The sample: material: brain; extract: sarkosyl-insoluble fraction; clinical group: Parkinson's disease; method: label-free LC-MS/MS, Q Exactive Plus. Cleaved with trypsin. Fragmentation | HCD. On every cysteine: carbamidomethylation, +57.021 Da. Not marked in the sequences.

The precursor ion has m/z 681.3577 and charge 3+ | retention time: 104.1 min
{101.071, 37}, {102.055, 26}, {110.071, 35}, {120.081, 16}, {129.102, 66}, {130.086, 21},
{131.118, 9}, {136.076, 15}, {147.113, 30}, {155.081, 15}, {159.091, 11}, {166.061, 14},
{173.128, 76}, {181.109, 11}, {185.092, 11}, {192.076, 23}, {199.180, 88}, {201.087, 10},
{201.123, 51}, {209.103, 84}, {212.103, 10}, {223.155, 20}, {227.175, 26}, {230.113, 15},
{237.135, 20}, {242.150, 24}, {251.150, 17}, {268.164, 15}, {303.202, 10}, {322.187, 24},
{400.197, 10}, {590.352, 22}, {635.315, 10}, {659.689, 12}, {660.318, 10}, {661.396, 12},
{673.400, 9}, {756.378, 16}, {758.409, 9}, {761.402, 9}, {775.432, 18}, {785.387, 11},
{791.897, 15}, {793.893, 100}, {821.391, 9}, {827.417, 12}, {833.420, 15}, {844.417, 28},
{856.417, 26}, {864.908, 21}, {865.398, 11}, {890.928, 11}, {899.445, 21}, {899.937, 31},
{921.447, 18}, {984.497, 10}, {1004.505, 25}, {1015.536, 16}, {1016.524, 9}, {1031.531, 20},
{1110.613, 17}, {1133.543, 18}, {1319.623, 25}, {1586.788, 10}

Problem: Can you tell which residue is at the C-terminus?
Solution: Lysine, written K.

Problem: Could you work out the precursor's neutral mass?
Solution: 2041.051 Da. Working: subtract the proton mass 1.00728 from the m/z, then multiply by 3.

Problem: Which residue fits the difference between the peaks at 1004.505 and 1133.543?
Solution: Taking the difference yields 129.038, in agreement with glutamate (E), residue mass 129.043.

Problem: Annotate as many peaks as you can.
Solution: 147.113 is y1+ +K, 303.202 is y3+ +GV, 673.400 is y6+ +QNK, 1004.505 is y9+ +SEN(deam), 1133.543 is y10+ +E, 1319.623 is y11+ +W, 660.318 is y11++, 1586.788 is y14+ +PGL, 793.893 is y14++, 844.417 is y15++ +T, 227.175 is b2+ +II, 129.102 is y1-H2O+, 130.086 is y1-NH3+, 785.387 is y14-NH3++, 899.937 is y16-NH3++, 199.180 is a2+, 268.164 is PGL internal, 101.071 is immonium Q, 102.055 is immonium E, 159.091 is immonium W

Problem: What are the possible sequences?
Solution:
1) IIQTPGLWESEN(deam)QNKGVK (90%)

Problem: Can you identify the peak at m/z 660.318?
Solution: The m/z 660.318 peak is y11++, meaning the last 11 residues (WESENQNKGVK), charge 2+.

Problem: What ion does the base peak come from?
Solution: m/z 793.893 is due to y14++, that is, the last 14 residues (PGLWESENQNKGVK), charge 2+.